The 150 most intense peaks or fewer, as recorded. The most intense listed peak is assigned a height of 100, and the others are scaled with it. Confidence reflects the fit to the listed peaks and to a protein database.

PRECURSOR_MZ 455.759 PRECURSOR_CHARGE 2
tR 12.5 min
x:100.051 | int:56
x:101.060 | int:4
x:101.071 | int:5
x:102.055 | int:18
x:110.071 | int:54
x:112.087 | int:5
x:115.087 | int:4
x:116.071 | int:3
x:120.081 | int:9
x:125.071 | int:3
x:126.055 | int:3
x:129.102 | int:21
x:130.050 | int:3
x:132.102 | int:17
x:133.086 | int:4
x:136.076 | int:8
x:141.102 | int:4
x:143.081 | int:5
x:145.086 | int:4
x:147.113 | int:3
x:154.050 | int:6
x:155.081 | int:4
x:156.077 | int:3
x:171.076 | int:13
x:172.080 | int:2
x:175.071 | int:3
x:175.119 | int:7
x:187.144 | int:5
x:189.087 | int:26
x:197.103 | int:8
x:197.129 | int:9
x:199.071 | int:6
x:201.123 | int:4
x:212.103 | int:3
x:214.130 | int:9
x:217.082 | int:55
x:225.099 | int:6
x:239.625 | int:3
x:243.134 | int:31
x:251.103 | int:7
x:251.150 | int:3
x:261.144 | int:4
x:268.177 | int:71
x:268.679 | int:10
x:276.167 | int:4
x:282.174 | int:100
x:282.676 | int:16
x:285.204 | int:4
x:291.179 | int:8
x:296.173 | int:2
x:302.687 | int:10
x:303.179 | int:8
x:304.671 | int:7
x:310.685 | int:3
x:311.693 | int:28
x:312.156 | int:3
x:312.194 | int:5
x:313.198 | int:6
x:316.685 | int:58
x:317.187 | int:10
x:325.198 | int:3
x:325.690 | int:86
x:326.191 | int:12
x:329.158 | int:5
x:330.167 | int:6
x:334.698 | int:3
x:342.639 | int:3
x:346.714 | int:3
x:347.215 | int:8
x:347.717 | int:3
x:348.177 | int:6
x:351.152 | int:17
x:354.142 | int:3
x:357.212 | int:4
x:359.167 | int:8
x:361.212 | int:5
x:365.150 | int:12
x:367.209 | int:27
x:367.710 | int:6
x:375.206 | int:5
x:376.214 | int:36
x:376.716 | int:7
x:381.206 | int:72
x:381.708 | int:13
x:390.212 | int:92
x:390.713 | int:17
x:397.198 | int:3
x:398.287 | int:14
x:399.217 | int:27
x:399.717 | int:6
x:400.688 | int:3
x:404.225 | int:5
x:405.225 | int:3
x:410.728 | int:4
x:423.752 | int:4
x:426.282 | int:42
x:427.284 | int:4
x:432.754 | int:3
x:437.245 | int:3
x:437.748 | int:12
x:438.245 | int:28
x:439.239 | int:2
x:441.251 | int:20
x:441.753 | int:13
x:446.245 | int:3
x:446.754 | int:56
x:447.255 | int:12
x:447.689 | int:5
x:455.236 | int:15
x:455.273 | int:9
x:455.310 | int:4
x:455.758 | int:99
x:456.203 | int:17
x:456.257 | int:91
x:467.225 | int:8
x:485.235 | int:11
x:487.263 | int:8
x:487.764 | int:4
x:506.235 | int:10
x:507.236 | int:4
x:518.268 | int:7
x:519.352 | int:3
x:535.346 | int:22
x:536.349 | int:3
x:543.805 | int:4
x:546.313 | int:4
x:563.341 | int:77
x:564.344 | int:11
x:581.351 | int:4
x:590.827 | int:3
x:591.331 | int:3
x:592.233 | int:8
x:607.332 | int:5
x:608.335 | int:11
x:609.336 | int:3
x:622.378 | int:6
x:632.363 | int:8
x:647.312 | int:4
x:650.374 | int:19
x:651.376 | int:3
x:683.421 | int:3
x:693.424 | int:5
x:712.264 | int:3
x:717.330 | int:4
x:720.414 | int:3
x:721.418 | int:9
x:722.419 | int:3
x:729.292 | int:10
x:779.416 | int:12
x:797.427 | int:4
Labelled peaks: 132.102 y1 +L, 261.144 y2 +E, 348.177 y3 +S, 485.235 y4 +H, 214.130 b2 +GR, 313.198 b3 +V, 426.282 b4 +I, 563.341 b5 +H, 282.174 b5^2, 650.374 b6 +S, 325.690 b6^2, 779.416 b7 +E, 390.212 b7^2, 243.134 y2-18, 330.167 y3-18, 467.225 y4-18, 197.103 b2-17, 296.173 b3-17, 546.313 b5-17, 632.363 b6-18, 316.685 b6-18^2, 381.206 b7-18^2, 285.204 a3, 398.287 a4, 535.346 a5, 622.378 a6, 446.754 precursor-18^2, 455.758 precursor^2, 189.087 internal SE-28, 199.071 internal SE-18, 217.082 internal SE, 225.099 internal HS, 251.150 internal IH, 354.142 internal HSE, 102.055 imm. E, 110.071 imm. H, 112.087 imm. R-17, 282.676 b5^2 13C, 317.187 b6-18^2 13C, 326.191 b6^2 13C, 381.708 b7-18^2 13C, 390.713 b7^2 13C, 427.284 b4 13C, 447.255 precursor-18^2 13C, 456.257 precursor^2 13C, 536.349 a5 13C, 564.344 b5 13C, 651.376 b6 13C
Top candidate: GRVIHSEL, probability 0.99
PTMs: none; Theoretical neutral mass: 909.5032 Da; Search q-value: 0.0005; Organism: Homo sapiens; Residues whose order the peaks leave open: G1-R2

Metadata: This sample is of Homo sapiens origin. The sample: strain: LP-1; material: cell line MHC class I immunopeptides; extract: 35% acetonitrile C18 elution. The peptides were not produced by a protease digestion step. MS instrument: Q Exactive | fragmentation: HCD.